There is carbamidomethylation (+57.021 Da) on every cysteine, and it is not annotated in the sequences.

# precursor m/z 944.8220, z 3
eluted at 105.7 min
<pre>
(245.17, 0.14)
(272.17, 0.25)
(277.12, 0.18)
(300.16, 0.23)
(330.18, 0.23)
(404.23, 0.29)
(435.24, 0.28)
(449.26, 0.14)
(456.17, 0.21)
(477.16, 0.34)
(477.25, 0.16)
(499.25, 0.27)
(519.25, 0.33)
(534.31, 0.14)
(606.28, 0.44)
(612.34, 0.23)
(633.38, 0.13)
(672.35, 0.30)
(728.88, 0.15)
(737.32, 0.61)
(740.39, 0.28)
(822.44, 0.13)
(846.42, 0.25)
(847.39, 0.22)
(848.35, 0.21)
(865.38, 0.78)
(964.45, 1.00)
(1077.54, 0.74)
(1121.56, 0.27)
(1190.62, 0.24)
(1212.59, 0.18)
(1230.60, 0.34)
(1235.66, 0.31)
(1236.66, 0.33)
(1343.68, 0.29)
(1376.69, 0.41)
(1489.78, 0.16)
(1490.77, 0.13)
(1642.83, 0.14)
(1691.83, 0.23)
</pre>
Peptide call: IGEQALQSSTSQILGEILVQMSDTQR (99%)
PTMs: none
Intensity explained: 61%
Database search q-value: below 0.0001
Protein's organism: Mus musculus
Precursor neutral mass: 2831.444 Da
Residues whose order the peaks leave open: I1-E3, Q4-A5, S8-Q12, G15-E16, T24-R26
Ion assignments: y3 = 404.23; y4 = 519.25; y5 = 606.28; y6 = 737.32; y7 = 865.38; y8 = 964.45; y9 = 1077.54; y10 = 1190.62; y12 = 1376.69; y13 = 1489.78; b3 = 300.16; b5 = 499.25; b6 = 612.34; b7 = 740.39; b12 = 1230.60; b13 = 1343.68; b16 = 1642.83; y7-NH3 = 848.35; b12-H2O = 1212.59

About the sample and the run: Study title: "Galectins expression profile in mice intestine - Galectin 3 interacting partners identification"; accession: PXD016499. The sample analysed here came from Mus musculus. Sample conditions: strain: C57BL/6; material: jejunum enterocytes. Peptides were produced with trypsin as the protease. Tandem mass spectra were obtained by HCD.